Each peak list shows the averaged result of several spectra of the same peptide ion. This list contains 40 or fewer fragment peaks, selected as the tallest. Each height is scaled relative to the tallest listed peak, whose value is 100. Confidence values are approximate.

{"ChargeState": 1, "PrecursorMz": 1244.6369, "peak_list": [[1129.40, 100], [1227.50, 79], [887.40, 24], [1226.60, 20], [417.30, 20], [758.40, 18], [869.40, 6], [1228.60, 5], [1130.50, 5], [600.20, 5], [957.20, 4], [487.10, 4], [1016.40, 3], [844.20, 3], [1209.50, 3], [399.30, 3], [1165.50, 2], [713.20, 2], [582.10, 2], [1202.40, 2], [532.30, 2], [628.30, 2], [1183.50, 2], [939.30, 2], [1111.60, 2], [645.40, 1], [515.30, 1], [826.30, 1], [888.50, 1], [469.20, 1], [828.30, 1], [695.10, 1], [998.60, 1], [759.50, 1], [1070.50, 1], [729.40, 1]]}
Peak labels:
| m/z | ion |
|---|---|
| 417.30 | y3 |
| 758.40 | y6 |
| 887.40 | y7 |
| 1016.40 | y8 |
| 1129.40 | y9 |
| 600.20 | b5 |
| 582.10 | b5-H2O |
| 1226.60 | p-H2O |
| 1227.50 | p-NH3 |
| 759.50 | y6 13C |
| 888.50 | y7 13C |
| 1130.50 | y9 13C |
Leading candidate: DIEEIIDELR (confidence 99%)
Modified residues: none
Monoisotopic mass: 1243.6296 Da
Source protein: NADH dehydrogenase [ubiquinone] flavoprotein 2, mitochondrial (Ndufv2, P19234)
Position in protein: 199-208

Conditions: Species of origin: Rattus norvegicus. MS/MS fragmentation: CID. Fragment masses are of low resolution, good to about 0.5 m/z.